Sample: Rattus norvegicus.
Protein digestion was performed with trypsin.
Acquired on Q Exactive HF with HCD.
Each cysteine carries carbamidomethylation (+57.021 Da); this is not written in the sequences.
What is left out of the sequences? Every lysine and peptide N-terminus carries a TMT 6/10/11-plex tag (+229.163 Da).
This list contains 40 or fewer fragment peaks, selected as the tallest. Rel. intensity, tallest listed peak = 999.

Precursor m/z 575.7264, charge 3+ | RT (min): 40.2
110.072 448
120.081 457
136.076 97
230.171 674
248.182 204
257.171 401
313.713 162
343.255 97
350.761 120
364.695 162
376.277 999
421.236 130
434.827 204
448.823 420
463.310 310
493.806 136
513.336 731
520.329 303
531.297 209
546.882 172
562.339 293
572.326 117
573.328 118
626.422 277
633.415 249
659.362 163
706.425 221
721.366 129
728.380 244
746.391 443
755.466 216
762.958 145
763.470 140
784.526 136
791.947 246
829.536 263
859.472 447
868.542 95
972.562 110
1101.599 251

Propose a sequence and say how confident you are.
1. LKPVPVIGSK (prob. 0.99)

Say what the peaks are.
[(376.277, "y_1"), (513.336, "y_8++"), (230.171, "whole tag"), (448.823, "b_4++"), (463.310, "y_2"), (520.329, "y_3"), (829.536, "y_6"), (633.415, "y_4"), (546.882, "b_6++"), (350.761, "b_2++"), (343.255, "b_1")]

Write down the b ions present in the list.
b1, b2, b4 and b6.

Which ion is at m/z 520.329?
What appears at m/z 520.329 is y_3, namely the last 3 residues (GSK), charge 1+.

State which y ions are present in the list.
y1, y2, y3, y4, y6 and y8.